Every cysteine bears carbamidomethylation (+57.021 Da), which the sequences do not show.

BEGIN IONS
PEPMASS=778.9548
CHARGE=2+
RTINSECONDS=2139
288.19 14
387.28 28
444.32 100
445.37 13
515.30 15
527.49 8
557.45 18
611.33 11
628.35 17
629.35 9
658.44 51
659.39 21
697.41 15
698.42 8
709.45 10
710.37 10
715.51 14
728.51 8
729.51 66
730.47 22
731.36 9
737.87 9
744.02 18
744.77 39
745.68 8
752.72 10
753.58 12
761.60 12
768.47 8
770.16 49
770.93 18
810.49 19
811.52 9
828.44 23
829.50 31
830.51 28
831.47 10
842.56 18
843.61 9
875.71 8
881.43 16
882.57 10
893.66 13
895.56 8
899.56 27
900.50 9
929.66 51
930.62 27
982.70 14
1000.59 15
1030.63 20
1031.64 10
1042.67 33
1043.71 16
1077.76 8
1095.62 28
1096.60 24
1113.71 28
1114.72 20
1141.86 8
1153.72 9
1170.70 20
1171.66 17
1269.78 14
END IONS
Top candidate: GETQVLSIATLGVLR
Conf.: 0.99
Other candidates: none found
Mods: none | Formula: C68H121N19O22 | Calculated mass: 1555.8934 Da | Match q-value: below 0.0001 | Protein's organism: Eubacterium limosum | Measured neutral mass: 1555.895 Da | Order not shown by the fragments: G1-Q4, V13-R15
Assignments:
387.28,y3+
444.32,y4+
557.45,y5+
658.44,y6+
729.51,y7+
842.56,y8+
929.66,y9+
1042.67,y10+
1141.86,y11+
515.30,b5+
628.35,b6+
715.51,b7+
828.44,b8+
899.56,b9+
1000.59,b10+
1113.71,b11+
1170.70,b12+
611.33,b6-NH3+
697.41,b7-H2O+
810.49,b8-H2O+
881.43,b9-H2O+
1095.62,b11-H2O+
1153.72,b12-NH3+
288.19,b3+ or y2+
1269.78,b13+ or y12+
770.16,p-H2O++
445.37,y4+ isotope
629.35,b6+ isotope
659.39,y6+ isotope
730.47,y7+ isotope
811.52,b8-H2O+ isotope
843.61,y8+ isotope
882.57,b9-H2O+ isotope
900.50,b9+ isotope
930.62,y9+ isotope
1043.71,y10+ isotope
1114.72,b11+ isotope
1171.66,b12+ isotope

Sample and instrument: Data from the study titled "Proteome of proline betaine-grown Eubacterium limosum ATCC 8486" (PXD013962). The sample analysed here came from Eubacterium limosum. Anaerobic cultures harvested at OD600 0.45; cryogrinding, RIPA and urea/thiourea lysis, TCA precipitation, trypsin digestion; 2D LC (high-pH C18, 8 fractions, then low-pH C18) on Orbitrap Fusion with CID/ETD ion-trap MS2. Experimental condition: strain: ATCC 8486; material: cells; medium: defined medium with 50 mM proline betaine; treatment: growth substrate proline betaine. Digest: trypsin. The mass spectrometer used for acquisition was Orbitrap Fusion. Fragment tolerance: 0.5 m/z.